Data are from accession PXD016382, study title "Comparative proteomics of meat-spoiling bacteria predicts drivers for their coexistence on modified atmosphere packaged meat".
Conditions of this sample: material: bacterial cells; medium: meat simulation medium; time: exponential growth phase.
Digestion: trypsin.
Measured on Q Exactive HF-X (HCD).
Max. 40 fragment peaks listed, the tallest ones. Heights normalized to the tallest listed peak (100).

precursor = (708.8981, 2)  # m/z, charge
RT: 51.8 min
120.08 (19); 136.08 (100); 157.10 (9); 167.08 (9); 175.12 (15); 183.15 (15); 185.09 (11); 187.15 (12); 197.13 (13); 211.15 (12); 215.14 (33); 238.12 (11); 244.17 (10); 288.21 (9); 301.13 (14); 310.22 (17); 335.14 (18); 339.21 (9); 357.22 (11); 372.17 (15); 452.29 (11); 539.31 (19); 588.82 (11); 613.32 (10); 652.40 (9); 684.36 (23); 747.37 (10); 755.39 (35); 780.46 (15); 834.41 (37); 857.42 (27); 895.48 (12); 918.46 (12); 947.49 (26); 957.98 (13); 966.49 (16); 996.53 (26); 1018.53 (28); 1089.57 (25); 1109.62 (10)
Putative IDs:
1. ITIAALSDEAGISR, 0.99
Calculated mass: 1415.7620 Da
Precursor error: +13.9 ppm
Explained intensity: 32%
Backbone bonds with an ion: 7 of 13
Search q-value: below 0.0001
Measured neutral mass: 1415.782 Da
Residues whose order the peaks leave open: I1-T2, D8-S13
Fragment ions:
175.12,y_1
187.15,a_2
197.13,b_2-H2O
215.14,b_2
310.22,b_3-H2O
357.22,int. TIAA
452.29,b_5-H2O
747.37,y_7
834.41,y_8
947.49,y_9
1018.53,y_10
1089.57,y_11
Probable second peptide in the scan: YHALQAAYPSASFNSDITDQINHLR (4+), giving y_2 288.21, b_2 301.13, b_3 372.17, y_4 539.31, b_5 613.32, y_5 652.40, b_6 684.36, b_7 755.39, y_6 780.46, y_7 895.48, b_8 918.46, y_8 996.53, y_9 1109.62